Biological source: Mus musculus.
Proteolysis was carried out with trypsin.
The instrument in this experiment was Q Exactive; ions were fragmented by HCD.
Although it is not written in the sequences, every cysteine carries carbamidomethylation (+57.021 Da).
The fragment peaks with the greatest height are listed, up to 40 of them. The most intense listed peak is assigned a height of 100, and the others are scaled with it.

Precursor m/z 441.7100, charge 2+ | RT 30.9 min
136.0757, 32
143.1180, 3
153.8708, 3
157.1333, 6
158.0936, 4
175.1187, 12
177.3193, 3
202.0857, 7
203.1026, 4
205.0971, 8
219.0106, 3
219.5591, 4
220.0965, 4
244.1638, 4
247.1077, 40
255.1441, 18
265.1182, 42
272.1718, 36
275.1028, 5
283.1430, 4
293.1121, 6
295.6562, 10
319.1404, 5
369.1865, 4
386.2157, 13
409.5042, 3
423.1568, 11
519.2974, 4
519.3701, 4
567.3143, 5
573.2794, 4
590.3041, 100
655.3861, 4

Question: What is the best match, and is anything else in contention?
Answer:
  EYFGNPR	good

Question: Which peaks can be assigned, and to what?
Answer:
136.0757	imm. Y
158.0936	y1-NH3
175.1187	y1
205.0971	int. FG
255.1441	y2-NH3
265.1182	a2
272.1718	y2
275.1028	b2-H2O
293.1121	b2
295.6562	y5++
319.1404	int. FGN
369.1865	y3-NH3
386.2157	y3
573.2794	y5-NH3
590.3041	y5

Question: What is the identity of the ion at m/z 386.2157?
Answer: You are looking at y3 at m/z 386.2157, which corresponds to the last 3 residues (NPR), charge 1+.

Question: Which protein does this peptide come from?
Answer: Integrin beta-5 (Itgb5, O70309), residues 52 to 58.

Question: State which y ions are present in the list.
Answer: y1, y2, y3 and y5.